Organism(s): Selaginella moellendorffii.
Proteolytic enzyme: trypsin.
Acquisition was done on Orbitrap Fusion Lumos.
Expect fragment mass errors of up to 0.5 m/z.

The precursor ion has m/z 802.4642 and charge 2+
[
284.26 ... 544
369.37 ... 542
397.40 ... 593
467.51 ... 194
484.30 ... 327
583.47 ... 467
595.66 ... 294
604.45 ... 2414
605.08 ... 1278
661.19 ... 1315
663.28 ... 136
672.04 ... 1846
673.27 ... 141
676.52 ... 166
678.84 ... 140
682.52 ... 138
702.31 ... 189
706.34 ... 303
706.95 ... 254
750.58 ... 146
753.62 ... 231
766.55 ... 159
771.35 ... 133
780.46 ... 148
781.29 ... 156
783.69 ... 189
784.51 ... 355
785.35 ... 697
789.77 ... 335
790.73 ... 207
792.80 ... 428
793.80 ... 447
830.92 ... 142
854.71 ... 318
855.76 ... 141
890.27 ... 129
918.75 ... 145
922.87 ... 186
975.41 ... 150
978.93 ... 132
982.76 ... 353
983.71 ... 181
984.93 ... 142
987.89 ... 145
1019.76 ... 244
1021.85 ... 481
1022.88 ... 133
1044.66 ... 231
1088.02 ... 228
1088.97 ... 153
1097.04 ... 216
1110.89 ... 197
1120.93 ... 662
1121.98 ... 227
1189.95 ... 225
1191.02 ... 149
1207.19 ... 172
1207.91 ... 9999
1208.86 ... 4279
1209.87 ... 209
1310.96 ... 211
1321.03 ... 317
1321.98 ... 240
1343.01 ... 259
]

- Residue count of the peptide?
  Residue count: 14.

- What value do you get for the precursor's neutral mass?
  It is 1602.914 Da, since (m/z − 1.00728) × 2 gives that value.

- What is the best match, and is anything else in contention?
  1) IGIIPQQTAVVW[+3.9949]FK | fairly confident

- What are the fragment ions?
  y3: 484.30
y4: 583.47
y6: 753.62
y7: 854.71
y8: 982.76
y10: 1207.91
y11: 1321.03
y11^2: 661.19
b3: 284.26
b4: 397.40
b10: 1021.85
b11: 1120.93
b12: 1310.96
y10-18: 1189.95
a4: 369.37
b6-18 or y10^2: 604.45
precursor-18^2: 793.80
y7 iso1: 855.76
y8 iso1: 983.71
b10 iso1: 1022.88
b11 iso1: 1121.98
y10-18 iso1: 1191.02
y10 iso1: 1208.86
y11 iso1: 1321.98

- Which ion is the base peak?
  m/z 1207.91 corresponds to y10, i.e. the last 10 residues (PQQTAVVWFK), charge 1+.